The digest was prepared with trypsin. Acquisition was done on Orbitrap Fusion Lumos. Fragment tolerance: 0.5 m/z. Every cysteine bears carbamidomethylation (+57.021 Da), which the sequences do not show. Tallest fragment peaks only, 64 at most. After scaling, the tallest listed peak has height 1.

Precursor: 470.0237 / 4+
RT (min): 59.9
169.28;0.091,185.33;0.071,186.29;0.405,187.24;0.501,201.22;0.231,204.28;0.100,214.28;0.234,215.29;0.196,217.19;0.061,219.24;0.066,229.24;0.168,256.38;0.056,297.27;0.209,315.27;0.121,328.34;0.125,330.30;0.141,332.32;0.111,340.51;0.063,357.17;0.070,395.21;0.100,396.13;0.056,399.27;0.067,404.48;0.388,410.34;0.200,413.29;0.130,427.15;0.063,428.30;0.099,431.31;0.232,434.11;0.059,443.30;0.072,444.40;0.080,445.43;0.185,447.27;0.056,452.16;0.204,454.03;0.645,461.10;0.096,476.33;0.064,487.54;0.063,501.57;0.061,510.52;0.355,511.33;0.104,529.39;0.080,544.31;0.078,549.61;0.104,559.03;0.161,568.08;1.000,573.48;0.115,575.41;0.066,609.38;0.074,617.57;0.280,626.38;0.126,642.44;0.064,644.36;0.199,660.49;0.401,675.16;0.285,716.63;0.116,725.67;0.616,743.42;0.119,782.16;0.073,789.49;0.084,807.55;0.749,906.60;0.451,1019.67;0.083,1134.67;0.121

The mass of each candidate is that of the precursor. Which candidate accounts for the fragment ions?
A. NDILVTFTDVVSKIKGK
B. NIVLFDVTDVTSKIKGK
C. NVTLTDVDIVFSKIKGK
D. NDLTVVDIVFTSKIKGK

Which one? C, NVTLTDVDIVFSKIKGK. Matches (b and y ions) = 11 for A, 9 for B, 27 for C and 11 for D.

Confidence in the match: secure, 99%
Labelled peaks:
186.29	a2 or y2-H2O
204.28	y2
315.27	b3 or y3-NH3
332.32	y3
404.48	y7²⁺
410.34	b4-H2O
428.30	b4
445.43	y4
454.03	y8²⁺
510.52	y9²⁺
529.39	b5
559.03	y10-H2O²⁺ or b15³⁺
568.08	y10²⁺
573.48	y5
609.38	b11²⁺
617.57	y11²⁺
626.38	b6-H2O
642.44	y6-H2O
644.36	b6
660.49	y6
675.16	y12²⁺
716.63	y13-H2O²⁺ or b13²⁺
725.67	y13²⁺
743.42	b7
782.16	y14²⁺
789.49	y7-H2O
807.55	y7
906.60	y8
1019.67	y9
1134.67	y10